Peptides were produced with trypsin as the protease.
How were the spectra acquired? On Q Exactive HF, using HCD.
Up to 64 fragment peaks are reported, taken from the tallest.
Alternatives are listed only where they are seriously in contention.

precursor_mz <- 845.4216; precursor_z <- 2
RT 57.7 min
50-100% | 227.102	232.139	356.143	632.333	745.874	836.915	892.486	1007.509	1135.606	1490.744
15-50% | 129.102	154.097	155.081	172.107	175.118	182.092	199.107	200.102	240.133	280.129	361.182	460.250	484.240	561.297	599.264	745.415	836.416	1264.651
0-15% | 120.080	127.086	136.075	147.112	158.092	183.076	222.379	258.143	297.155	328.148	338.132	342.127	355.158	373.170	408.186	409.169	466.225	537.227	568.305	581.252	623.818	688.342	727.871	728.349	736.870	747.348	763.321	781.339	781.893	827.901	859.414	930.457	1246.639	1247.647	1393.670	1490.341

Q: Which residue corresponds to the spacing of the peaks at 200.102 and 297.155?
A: The two peaks differ by 97.053; this matches proline (P), residue mass 97.053.

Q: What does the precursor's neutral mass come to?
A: Multiplying (m/z − 1.00728) by 2 gives a neutral mass of 1688.829 Da.

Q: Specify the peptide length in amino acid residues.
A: 15 residues.

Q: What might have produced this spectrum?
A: QAPEEKDFLATVEGR, probability 99%

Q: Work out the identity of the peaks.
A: 1007.51: y9, 745.87: y13 2+, 892.49: y8, 1490.74: y13, 356.14: internal-PEE, 632.33: y6, 227.10: internal-PE, 836.92: prec-NH3 2+, 1135.61: y10, 232.14: y2, 745.42: y7, 182.09: b2-H2O, 836.42: prec-H2O 2+, 561.30: y5, 172.11: a2, 1264.65: y11, 240.13: internal-EK-H2O, 199.11: internal-PE-CO, 200.10: b2, 361.18: y3, 484.24: internal-PEEK, 175.12: y1, 460.25: y4, 280.13: b3-NH3, 599.26: internal-PEEKD, 781.34: b7-NH3, 568.31: y10 2+, 258.14: internal-EK, 373.17: internal-EKD, 120.08: imm. F, 355.16: internal-EKD-H2O, 736.87: y13-H2O 2+, 158.09: y1-NH3, 537.23: b5-H2O, 408.19: b4-H2O, 409.17: b4-NH3, 183.08: b2-NH3, 623.82: y11-H2O 2+, 297.16: b3, 688.34: y12-H2O 2+, 338.13: internal-PEE-H2O, 1246.64: y11-H2O

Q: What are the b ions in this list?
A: b2 and b3.

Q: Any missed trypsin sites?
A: 1 missed, following K6.